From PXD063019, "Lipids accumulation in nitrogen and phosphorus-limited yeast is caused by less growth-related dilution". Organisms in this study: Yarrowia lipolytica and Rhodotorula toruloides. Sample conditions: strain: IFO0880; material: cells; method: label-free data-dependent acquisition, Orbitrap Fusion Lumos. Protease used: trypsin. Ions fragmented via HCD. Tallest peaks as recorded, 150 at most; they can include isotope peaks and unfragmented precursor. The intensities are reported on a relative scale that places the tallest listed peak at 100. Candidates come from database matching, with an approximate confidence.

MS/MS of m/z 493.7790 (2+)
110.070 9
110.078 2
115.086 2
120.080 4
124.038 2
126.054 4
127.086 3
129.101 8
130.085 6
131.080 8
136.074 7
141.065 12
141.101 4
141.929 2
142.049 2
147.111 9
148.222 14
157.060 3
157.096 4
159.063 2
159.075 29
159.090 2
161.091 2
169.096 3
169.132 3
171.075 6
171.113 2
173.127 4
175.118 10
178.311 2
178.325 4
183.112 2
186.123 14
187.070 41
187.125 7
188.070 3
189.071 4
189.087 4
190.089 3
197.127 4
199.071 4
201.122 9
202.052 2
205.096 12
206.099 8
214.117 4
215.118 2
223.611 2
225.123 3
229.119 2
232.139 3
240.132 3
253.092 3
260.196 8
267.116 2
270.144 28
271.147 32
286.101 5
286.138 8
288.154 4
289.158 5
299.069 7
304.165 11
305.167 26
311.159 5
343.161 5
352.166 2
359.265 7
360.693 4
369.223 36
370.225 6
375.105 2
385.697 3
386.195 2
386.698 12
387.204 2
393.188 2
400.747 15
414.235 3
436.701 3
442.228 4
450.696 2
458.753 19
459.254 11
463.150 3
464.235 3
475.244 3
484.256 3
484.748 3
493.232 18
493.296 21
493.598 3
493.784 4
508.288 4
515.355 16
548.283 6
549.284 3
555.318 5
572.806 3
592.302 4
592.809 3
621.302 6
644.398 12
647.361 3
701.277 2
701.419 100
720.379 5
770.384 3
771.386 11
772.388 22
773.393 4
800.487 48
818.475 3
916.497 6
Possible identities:
1. GEVGEGVVLK 99%
Mass error: -1.0 ppm
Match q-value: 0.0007
Precursor neutral mass: 985.543 Da
Residues the ladder does not order: G1-E2, G6-V7
Annotated peaks:
129.10 y1-H2O
130.09 y1-NH3
147.11 y1
159.08 a2
187.07 b2
260.20 y2
286.14 b3
343.16 b4
359.27 y3
400.75 y8++
515.36 y5
644.40 y6
701.42 y7
800.49 y8